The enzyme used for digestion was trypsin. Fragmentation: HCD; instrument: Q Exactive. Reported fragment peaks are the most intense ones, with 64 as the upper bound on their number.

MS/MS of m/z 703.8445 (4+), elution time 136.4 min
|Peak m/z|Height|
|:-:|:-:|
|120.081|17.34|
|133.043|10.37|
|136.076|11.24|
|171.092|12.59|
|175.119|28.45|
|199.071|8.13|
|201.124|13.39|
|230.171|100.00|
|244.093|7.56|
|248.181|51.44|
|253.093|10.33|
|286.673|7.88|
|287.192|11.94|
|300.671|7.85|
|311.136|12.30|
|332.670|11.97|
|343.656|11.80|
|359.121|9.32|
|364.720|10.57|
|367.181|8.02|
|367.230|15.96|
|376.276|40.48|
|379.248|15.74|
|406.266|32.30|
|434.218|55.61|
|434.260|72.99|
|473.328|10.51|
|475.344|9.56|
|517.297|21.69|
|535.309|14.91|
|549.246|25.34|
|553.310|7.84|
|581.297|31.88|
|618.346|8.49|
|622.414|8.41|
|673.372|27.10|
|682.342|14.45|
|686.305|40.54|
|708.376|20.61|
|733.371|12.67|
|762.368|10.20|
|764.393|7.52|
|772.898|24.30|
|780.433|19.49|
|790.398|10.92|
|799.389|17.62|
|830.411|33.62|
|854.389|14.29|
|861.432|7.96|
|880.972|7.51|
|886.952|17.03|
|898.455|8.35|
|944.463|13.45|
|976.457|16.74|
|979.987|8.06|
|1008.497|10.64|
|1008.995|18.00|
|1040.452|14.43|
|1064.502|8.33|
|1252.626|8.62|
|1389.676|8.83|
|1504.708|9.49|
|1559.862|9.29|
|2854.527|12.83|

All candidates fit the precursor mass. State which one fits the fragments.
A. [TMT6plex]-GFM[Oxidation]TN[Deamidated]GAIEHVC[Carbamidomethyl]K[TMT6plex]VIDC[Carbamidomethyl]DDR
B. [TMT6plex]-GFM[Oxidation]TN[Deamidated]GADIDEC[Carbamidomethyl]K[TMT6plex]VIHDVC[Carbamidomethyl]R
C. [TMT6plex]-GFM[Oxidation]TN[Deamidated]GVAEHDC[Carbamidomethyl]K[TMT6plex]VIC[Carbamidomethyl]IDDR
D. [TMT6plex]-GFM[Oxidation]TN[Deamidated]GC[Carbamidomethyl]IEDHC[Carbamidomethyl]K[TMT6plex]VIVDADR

B

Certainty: 0.98
Explained peaks: imm(F) 120.081, imm(C(cam)) 133.043, y1 175.119, whole tag 230.171, N[Deamidated]GA internal 244.093, HD internal 253.093, b1 287.192, y5^2+ 343.656, N[Deamidated]GAD internal 359.121, a2 406.266, y3 434.218, b2 434.260, b3-CH4SO 517.297, y4 549.246, b3 581.297, b4-CH4SO 618.346, b4 682.342, y5 686.305, y9^2+ 708.376, b5-CH4SO 733.371, DEC[Carbamidomethyl]K[TMT6plex] internal 762.368, y10^2+ 772.898, b6-CH4SO 790.398, y6 799.389, y11^2+ 830.411, b6 854.389, b7-CH4SO 861.432, y12^2+ 886.952, y7 898.455, y13^2+ 944.463, b8-CH4SO 976.457, y14^2+ 979.987, y15^2+ 1008.497, y15^2+ M+1 1008.995, b8 1040.452